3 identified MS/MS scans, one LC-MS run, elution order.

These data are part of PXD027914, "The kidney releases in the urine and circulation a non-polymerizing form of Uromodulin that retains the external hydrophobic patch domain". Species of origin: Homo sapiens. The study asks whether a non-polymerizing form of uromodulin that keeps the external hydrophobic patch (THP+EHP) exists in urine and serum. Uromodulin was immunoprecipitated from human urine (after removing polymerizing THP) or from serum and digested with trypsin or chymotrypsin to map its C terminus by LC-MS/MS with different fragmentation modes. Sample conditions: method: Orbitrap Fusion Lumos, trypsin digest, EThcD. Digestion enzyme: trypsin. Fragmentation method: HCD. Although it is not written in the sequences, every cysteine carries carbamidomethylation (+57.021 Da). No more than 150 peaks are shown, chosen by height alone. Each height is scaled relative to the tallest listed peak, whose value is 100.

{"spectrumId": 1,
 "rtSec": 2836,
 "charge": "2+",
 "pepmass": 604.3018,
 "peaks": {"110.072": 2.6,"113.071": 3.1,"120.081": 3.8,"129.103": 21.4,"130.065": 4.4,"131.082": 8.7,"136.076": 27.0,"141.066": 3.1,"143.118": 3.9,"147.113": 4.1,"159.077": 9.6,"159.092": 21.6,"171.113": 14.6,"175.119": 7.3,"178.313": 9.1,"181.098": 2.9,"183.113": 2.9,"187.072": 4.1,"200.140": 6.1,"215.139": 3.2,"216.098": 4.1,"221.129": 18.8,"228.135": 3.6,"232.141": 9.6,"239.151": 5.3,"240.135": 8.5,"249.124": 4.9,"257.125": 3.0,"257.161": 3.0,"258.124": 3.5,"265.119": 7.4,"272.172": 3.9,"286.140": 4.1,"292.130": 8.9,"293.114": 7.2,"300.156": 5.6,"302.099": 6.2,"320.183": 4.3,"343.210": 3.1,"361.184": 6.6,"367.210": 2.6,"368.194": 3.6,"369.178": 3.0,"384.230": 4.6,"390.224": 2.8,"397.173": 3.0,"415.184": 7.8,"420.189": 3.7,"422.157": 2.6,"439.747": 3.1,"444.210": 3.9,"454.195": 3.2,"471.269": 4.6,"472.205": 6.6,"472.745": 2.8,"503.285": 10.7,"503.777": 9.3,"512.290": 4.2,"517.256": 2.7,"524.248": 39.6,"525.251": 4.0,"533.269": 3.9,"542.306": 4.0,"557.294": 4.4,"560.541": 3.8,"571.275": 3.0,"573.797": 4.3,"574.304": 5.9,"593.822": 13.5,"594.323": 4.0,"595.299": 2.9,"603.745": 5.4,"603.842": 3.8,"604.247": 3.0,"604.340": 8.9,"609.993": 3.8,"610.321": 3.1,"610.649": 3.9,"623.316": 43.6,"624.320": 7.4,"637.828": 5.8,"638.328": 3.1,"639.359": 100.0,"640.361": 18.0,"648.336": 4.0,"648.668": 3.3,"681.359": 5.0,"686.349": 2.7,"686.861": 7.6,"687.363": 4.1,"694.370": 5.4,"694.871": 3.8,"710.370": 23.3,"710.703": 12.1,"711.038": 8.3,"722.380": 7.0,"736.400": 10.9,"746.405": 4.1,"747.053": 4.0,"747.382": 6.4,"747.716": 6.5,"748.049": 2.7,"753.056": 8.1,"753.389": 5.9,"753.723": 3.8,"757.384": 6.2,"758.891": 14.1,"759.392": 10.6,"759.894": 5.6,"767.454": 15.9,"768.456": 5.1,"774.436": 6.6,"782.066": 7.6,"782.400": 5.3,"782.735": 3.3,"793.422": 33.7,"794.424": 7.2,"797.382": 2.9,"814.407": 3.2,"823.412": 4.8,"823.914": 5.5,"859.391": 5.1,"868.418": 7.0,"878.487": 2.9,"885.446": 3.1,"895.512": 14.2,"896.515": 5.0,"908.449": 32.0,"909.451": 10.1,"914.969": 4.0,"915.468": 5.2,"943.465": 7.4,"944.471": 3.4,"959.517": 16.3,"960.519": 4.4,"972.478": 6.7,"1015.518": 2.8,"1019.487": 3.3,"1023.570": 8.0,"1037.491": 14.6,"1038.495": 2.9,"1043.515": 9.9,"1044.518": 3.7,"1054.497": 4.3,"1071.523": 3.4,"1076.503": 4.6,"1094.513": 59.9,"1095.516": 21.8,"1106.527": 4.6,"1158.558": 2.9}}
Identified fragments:
175.119,y1 +R
232.141,y2 +G
361.184,y3 +E
524.248,y4 +Y
623.316,y5 +V
736.400,y6 +L
793.422,y7 +G
908.449,y8 +D
1037.491,y9 +E
1094.513,y10 +G
171.113,b2 +IG
300.156,b3 +E
415.184,b4 +D
472.205,b5 +G
1019.487,y9-H2O
1076.503,y10-H2O
397.173,b4-H2O
454.195,b5-H2O
143.118,a2
444.210,a5
595.299,parent-H2O++
286.140,internal-DGL
302.099,internal-GED
136.076,Imm-Y
525.251,y4 isotope
624.320,y5 isotope
794.424,y7 isotope
909.451,y8 isotope
1038.495,y9 isotope
1095.516,y10 isotope
Candidate sequences: {"IGEDGLVYEGR": "confident"}

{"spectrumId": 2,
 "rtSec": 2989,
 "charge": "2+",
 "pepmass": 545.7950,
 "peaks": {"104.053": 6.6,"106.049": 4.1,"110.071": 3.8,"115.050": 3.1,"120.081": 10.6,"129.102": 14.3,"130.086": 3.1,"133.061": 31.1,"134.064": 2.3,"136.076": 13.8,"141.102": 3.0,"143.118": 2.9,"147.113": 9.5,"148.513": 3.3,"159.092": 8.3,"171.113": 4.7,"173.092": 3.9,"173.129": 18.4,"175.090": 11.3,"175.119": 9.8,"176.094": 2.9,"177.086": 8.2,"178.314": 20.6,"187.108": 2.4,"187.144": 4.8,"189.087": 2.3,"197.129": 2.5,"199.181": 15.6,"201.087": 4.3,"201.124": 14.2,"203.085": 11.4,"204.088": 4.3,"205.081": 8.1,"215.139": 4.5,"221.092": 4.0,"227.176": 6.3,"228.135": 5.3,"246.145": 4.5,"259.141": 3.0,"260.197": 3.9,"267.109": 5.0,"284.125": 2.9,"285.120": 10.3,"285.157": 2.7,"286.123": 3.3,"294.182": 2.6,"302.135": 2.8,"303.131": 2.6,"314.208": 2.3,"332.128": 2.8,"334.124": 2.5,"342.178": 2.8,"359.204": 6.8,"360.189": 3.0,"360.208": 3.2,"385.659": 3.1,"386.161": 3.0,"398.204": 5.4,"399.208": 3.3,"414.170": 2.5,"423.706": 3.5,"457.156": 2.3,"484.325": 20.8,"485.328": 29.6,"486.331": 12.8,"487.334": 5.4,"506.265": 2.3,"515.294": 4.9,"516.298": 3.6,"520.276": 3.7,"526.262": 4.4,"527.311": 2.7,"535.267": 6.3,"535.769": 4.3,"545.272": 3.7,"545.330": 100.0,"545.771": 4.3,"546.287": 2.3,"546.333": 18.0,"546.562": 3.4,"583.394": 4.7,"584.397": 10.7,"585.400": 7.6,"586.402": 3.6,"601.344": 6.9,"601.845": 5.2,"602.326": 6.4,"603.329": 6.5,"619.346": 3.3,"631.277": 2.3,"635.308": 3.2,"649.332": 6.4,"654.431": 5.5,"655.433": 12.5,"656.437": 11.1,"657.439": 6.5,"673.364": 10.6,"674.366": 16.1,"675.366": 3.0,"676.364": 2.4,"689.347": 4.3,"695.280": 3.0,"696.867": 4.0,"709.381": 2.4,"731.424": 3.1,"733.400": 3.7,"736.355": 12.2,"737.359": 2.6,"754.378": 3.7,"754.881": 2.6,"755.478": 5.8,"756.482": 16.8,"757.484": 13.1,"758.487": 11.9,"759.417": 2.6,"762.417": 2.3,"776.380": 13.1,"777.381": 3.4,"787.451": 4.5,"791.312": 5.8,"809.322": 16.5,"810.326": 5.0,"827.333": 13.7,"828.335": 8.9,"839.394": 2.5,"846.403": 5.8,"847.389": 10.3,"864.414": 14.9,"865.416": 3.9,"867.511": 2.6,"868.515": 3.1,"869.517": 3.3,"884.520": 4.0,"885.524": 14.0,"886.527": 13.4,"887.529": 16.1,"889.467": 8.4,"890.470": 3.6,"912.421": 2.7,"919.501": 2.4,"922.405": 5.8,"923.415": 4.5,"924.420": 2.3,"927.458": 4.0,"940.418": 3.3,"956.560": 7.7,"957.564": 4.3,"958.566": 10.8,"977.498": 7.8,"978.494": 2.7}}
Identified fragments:
147.113,y1 +K
260.197,y2 +L
506.265,y4 +DM
635.308,y5 +E
736.355,y6 +T
864.414,y7 +Q
977.498,y8 +L
227.176,b2 +IL
129.102,y1-H2O
130.086,y1-NH3
846.403,y7-H2O
847.389,y7-NH3
423.706,y7-H2O++
927.458,b8-NH3
199.181,a2
104.053,Imm-M
737.359,y6 isotope
865.416,y7 isotope
978.494,y8 isotope
Candidate sequences: {"ILQTEDMLK": "probable"}

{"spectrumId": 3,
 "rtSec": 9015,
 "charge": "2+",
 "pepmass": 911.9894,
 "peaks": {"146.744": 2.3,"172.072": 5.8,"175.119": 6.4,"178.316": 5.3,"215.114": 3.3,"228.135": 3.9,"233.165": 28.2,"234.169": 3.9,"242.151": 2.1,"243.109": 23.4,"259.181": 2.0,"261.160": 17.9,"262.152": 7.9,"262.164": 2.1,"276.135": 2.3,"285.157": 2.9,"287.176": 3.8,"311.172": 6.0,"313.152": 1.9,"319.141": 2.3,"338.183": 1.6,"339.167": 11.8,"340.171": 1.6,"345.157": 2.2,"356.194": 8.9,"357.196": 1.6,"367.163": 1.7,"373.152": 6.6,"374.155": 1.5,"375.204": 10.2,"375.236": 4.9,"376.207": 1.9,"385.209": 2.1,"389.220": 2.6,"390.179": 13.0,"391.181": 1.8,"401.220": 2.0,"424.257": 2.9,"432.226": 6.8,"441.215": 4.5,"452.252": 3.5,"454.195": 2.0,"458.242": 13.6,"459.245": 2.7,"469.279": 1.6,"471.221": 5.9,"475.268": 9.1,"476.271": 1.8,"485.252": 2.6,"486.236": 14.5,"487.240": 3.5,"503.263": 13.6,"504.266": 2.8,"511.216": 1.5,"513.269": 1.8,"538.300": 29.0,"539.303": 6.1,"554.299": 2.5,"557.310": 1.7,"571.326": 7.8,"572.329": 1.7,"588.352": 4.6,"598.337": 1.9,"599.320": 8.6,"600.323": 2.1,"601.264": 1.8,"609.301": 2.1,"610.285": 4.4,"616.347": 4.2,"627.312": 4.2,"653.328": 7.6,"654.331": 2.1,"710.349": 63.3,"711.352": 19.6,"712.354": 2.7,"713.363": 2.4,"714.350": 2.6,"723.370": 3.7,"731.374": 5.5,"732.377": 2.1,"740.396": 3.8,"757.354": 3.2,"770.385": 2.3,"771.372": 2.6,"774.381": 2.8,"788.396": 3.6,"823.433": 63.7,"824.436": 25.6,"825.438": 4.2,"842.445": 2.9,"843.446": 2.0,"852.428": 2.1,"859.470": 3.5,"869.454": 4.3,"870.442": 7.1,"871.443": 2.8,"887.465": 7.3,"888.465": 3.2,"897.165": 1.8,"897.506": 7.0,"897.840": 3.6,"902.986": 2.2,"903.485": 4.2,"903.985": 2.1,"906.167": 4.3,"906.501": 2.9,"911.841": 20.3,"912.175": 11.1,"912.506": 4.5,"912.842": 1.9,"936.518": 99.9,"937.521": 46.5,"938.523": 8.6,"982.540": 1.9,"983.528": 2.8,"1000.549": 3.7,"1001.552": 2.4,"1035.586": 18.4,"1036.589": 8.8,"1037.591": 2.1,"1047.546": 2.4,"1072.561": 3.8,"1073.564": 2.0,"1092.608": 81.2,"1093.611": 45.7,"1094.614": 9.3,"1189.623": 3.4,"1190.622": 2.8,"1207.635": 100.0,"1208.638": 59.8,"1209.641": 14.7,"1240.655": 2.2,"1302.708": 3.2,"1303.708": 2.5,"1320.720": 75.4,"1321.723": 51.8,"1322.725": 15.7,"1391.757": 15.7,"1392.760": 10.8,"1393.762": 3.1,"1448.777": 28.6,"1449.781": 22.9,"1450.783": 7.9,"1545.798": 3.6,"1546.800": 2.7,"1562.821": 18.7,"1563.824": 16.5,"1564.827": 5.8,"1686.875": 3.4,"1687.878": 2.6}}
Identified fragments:
175.119,y1 +R
262.152,y2 +S
375.236,y3 +L
538.300,y4 +Y
653.328,y5 +D
710.349,y6 +G
823.433,y7 +L
936.518,y8 +I
1035.586,y9 +V
1092.608,y10 +G
1207.635,y11 +D
1320.720,y12 +L
1391.757,y13 +A
1448.777,y14 +G
1562.821,y15 +N
261.160,b2 +FL
375.204,b3 +N
432.226,b4 +G
503.263,b5 +A
616.347,b6 +L
731.374,b7 +D
788.396,b8 +G
887.465,b9 +V
1000.549,b10 +I
1189.623,y11-H2O
1302.708,y12-H2O
1545.798,y15-NH3
485.252,b5-H2O
486.236,b5-NH3
598.337,b6-H2O
599.320,b6-NH3
714.350,b7-NH3
770.385,b8-H2O
771.372,b8-NH3
869.454,b9-H2O
870.442,b9-NH3
982.540,b10-H2O
983.528,b10-NH3
233.165,a2
475.268,a5
588.352,a6
859.470,a9
902.986,parent-H2O++
903.485,parent-NH3++
172.072,internal-NG
228.135,internal-LN
242.151,internal-GAL
243.109,internal-NGA
285.157,internal-LNG
356.194,internal-LNGA
385.209,internal-LDGV
234.169,a2 isotope
262.164,b2 isotope
357.196,internal-LNGA isotope
376.207,b3 isotope
476.271,a5 isotope
487.240,b5-NH3 isotope
504.266,b5 isotope
539.303,y4 isotope
600.323,b6-NH3 isotope
654.331,y5 isotope
711.352,y6 isotope
712.354,y6 2nd isotope
713.363,y6 3rd isotope
732.377,b7 isotope
824.436,y7 isotope
825.438,y7 2nd isotope
871.443,b9-NH3 isotope
888.465,b9 isotope
903.985,parent-NH3++ isotope
937.521,y8 isotope
938.523,y8 2nd isotope
1001.552,b10 isotope
1036.589,y9 isotope
1037.591,y9 2nd isotope
1093.611,y10 isotope
1094.614,y10 2nd isotope
1190.622,y11-H2O isotope
1208.638,y11 isotope
1209.641,y11 2nd isotope
1303.708,y12-H2O isotope
1321.723,y12 isotope
1322.725,y12 2nd isotope
1392.760,y13 isotope
1393.762,y13 2nd isotope
1449.781,y14 isotope
1450.783,y14 2nd isotope
1546.800,y15-NH3 isotope
1563.824,y15 isotope
1564.827,y15 2nd isotope
Candidate sequences: {"FLNGALDGVILGDYLSR": "confident"}